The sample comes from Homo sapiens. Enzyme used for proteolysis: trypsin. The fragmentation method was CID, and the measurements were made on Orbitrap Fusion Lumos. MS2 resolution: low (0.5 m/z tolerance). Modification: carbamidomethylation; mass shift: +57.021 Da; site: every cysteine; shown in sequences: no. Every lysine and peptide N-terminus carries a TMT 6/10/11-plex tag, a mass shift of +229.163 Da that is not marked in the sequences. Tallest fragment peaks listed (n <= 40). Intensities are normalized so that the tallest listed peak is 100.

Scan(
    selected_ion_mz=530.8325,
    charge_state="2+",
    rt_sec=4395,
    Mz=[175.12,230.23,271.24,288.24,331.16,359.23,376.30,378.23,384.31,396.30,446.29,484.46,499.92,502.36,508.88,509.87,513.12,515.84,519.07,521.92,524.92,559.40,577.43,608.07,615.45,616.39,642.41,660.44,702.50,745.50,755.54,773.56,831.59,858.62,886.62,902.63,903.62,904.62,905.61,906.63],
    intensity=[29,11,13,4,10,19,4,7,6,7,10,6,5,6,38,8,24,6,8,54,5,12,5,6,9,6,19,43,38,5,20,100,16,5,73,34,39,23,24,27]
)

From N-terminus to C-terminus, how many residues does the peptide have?
A total of 7 residues.

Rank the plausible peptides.
  ESLTLLR	0.99

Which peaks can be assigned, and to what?
175.12 y1 | 271.24 y2-NH3 | 288.24 y2 | 331.16 a1 | 359.23 b1 | 384.31 y3-NH3 | 446.29 b2 | 484.46 y4-H2O | 502.36 y4 | 521.92 p-H2O^2 | 559.40 b3 | 615.45 y5 | 642.41 b4-H2O | 660.44 b4 | 702.50 y6 | 745.50 a5 | 755.54 b5-H2O | 773.56 b5 | 858.62 a6 | 886.62 b6

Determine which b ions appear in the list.
b1, b2, b3, b4, b5 and b6.

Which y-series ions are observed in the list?
y1, y2, y4, y5 and y6.